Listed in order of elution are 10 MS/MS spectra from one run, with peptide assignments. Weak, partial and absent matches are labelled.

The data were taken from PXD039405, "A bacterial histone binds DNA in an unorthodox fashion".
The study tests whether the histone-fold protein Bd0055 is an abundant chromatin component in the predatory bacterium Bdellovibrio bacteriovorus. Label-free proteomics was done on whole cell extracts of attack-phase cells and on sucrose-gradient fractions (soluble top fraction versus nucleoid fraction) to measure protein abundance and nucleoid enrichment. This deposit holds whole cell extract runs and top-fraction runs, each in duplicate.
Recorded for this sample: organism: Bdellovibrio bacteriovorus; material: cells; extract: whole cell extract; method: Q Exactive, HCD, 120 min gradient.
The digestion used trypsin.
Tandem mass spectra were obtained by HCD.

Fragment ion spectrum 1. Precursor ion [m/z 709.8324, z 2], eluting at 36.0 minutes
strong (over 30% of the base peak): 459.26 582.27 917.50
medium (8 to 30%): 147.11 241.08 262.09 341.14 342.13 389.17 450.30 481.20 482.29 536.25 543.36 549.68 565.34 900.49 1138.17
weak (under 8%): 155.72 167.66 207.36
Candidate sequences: unknown
Precursor neutral mass: 1417.650 Da

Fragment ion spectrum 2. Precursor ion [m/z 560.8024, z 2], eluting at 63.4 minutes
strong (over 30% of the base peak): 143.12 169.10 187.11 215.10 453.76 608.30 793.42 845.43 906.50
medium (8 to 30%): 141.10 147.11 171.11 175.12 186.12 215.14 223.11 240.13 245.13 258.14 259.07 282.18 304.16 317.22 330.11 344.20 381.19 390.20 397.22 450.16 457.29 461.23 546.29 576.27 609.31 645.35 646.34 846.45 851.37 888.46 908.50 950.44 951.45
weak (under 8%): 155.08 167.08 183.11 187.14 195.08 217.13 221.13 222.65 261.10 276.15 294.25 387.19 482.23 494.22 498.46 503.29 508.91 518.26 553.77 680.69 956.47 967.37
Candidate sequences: no reliable match
Precursor neutral mass: 1119.590 Da

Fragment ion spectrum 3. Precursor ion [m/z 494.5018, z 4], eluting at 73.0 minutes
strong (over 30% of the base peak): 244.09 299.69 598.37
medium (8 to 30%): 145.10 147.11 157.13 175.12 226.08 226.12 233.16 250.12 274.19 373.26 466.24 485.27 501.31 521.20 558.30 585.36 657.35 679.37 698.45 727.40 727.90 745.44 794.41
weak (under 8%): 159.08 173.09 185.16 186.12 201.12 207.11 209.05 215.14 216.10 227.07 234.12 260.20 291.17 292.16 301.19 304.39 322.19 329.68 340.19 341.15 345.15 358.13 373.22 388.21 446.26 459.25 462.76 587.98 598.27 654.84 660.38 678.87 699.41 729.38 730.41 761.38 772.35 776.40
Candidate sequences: no peptide assigned
Precursor neutral mass: 1973.978 Da

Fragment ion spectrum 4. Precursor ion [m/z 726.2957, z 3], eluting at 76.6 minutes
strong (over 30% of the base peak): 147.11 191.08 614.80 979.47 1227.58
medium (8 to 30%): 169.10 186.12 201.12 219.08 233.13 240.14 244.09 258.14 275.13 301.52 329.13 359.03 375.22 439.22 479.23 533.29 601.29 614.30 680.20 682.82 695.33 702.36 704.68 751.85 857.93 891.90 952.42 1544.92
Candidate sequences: unassigned
Precursor neutral mass: 2175.865 Da

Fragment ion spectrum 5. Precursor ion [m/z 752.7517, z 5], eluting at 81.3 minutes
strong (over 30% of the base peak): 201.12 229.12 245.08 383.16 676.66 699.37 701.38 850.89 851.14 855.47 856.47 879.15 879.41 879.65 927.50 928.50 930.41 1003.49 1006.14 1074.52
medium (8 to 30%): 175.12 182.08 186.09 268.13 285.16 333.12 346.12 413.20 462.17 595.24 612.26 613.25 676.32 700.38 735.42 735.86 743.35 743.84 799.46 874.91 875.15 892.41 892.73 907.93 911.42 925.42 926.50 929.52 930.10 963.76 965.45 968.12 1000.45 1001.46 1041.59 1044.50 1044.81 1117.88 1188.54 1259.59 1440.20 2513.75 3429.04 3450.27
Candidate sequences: unknown
Precursor neutral mass: 3758.722 Da

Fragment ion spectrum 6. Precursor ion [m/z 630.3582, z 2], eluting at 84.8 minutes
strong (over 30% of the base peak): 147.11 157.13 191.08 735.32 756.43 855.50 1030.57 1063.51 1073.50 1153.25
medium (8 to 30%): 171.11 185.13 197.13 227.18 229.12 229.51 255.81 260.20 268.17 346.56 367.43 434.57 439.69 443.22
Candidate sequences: none found
Precursor neutral mass: 1258.702 Da

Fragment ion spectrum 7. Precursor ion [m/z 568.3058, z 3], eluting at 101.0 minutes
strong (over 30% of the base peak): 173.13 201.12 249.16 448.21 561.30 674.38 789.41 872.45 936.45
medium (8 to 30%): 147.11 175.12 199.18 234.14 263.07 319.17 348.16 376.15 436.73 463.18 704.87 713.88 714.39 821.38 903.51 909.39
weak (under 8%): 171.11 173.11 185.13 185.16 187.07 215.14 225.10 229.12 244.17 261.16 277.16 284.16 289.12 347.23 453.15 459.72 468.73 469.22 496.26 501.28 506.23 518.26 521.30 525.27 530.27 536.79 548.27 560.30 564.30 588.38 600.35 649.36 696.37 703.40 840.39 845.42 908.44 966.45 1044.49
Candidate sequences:
1) YIEGLSHSIDLQLSK [very likely, 90%]
Precursor neutral mass: 1701.896 Da
Identified fragments: 147.11 is y1, 234.14 is y2, 249.16 is a2, 277.16 is b2, 347.23 is y3, 564.30 is y10 2+, 588.38 is y5, 649.36 is y12 2+, 703.40 is y6, 704.87 is y13-H2O 2+, 713.88 is y13 2+, 714.39 is y13 2+ iso1, 903.51 is y8

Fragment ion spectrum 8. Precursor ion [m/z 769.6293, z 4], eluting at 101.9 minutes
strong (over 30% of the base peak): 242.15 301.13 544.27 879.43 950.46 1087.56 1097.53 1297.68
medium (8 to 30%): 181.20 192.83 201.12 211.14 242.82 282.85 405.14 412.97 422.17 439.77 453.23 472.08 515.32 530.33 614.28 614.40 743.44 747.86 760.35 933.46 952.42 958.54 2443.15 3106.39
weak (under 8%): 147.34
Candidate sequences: unassigned
Precursor neutral mass: 3074.488 Da

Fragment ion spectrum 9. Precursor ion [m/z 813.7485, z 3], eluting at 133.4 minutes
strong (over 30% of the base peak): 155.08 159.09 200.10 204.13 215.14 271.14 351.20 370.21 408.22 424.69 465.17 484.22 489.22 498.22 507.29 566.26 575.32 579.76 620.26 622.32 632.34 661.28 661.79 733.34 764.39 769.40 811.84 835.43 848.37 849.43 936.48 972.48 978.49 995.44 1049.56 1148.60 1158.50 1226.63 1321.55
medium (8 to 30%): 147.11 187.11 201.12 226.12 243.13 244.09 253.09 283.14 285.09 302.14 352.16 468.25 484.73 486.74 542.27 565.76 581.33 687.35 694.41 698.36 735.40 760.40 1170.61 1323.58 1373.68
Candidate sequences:
1) AQAVIEFNMDGTIITANENFLK [very likely, 90%]
Precursor neutral mass: 2438.224 Da
Identified fragments: 147.11 is y1, 200.10 is b2, 204.13 is y3 2+, 271.14 is b3, 370.21 is b4, 632.34 is y11 2+, 764.39 is y6, 835.43 is y7, 936.48 is y8, 1049.56 is y9
Probably co-isolated: HDVHMIDFYYWDISGPGAGLENIDVGFGK, charge 4, m/z 813.88; its peaks: 253.09 is b2, 351.20 is y3, 352.16 is b3, 408.22 is y4, 489.22 is b4, 507.29 is y5, 620.26 is b5, 622.32 is y6, 733.34 is b6, 735.40 is y7, 848.37 is b7, 978.49 is y9, 995.44 is b8, 1148.60 is y11, 1158.50 is b9

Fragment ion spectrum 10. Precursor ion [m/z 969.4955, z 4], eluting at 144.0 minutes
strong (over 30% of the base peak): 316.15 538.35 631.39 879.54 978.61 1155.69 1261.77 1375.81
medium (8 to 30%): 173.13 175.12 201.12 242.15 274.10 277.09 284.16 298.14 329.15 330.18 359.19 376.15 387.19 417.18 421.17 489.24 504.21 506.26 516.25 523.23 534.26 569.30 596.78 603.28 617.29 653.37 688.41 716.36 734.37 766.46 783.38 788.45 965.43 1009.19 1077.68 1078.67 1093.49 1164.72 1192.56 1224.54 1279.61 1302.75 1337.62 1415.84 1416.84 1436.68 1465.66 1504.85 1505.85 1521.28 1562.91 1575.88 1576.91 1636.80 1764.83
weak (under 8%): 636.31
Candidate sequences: unassigned
Precursor neutral mass: 3873.953 Da